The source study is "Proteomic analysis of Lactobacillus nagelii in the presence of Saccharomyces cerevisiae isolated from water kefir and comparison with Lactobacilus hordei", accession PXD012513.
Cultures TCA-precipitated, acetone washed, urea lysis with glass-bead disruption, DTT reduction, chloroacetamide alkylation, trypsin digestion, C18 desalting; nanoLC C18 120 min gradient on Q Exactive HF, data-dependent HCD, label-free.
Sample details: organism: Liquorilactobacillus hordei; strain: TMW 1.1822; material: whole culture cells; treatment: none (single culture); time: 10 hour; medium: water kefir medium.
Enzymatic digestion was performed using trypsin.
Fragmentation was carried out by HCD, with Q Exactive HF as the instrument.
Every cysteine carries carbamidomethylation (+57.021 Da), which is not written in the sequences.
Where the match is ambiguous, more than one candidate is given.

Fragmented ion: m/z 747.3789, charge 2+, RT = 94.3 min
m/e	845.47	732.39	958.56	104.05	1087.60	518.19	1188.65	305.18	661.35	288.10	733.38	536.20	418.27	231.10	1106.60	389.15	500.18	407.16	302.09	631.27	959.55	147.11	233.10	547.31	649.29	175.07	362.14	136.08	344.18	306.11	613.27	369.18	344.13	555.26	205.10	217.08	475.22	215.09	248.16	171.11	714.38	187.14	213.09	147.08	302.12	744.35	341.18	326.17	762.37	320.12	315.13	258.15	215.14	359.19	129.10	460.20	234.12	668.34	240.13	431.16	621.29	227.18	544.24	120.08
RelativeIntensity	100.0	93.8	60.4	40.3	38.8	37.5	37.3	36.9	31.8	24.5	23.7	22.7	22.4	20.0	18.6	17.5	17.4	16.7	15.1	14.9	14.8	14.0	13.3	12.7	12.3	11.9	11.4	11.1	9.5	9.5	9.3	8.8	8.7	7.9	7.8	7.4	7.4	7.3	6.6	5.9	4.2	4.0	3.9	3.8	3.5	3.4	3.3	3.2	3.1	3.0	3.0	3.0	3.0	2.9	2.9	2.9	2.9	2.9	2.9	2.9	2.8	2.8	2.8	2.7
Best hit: SSMTEILANELGTK (prob. 99%)
Mods: none | Chemical formula: C62H108N16O24S | Calculated monoisotopic mass: 1492.7443 Da | Precursor error: -0.7 ppm | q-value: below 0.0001 | Protein match: Deoxynucleoside kinase (BSQ49_00210, A0A3Q8CBT7) | Location: 13-26 | Protein's organism: Liquorilactobacillus hordei | Precursor neutral mass: 1492.743 Da | Order not shown by the fragments: none
Fragment annotation: {"104.05": "imm. M", "129.10": "y1-H2O+", "147.08": "a2+", "147.11": "y1+", "171.11": "internal LG", "175.07": "b2+", "205.10": "internal MT-CO", "213.09": "internal TE-H2O", "215.09": "internal MT-H2O", "227.18": "internal IL", "231.10": "internal TE", "233.10": "internal MT", "248.16": "y2+", "288.10": "b3-H2O+", "305.18": "y3+", "306.11": "b3+", "315.13": "internal ANE", "320.12": "internal SMT", "326.17": "internal TEI-H2O", "344.13": "internal MTE-H2O", "344.18": "internal TEI", "362.14": "internal MTE", "389.15": "b4-H2O+", "407.16": "b4+", "418.27": "y4+", "475.22": "internal MTEI", "518.19": "b5-H2O+", "536.20": "b5+", "547.31": "y5+", "621.29": "a6+", "649.29": "b6+", "661.35": "y6+", "714.38": "y7-H2O+", "732.39": "y7+", "744.35": "b7-H2O+", "762.37": "b7+", "845.47": "y8+", "958.56": "y9+", "1087.60": "y10+", "1188.65": "y11+"}